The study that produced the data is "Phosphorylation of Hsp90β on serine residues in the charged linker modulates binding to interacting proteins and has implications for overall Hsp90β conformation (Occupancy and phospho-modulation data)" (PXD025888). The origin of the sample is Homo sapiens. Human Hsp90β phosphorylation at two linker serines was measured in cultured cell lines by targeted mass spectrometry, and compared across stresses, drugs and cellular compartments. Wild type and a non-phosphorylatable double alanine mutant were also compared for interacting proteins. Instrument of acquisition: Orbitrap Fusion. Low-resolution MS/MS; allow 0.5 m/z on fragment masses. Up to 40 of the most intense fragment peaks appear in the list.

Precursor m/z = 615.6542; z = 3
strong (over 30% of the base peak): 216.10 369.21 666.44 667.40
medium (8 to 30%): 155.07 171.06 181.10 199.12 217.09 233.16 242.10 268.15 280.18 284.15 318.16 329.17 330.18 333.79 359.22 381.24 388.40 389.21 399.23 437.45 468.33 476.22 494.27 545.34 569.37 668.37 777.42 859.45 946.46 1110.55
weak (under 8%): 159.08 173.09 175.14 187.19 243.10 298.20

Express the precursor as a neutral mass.
M = (m/z − 1.00728) × 3 = 1843.941 Da.

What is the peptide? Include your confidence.
SQIFSTASDNQPTVTIK(+8) (0.99)

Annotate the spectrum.
y1+ 155.07; b2-NH3+ 199.12; b2+ 216.10; y2+ 268.15; b3+ 329.17; y6++ 333.79; y3+ 369.21; y4+ 468.33; b4+ 476.22; b5-H2O+ 545.34; y5+ 569.37; y6+ 666.44; y6+ iso1 667.40; y7-NH3+ 777.42; y10+ 1110.55

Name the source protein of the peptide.
Endoplasmic reticulum chaperone BiP (HSPA5, P11021), residues 448 to 464.

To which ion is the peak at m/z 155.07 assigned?
The ion at m/z 155.07 is y1+, corresponding to the last residue (K), charge 1+.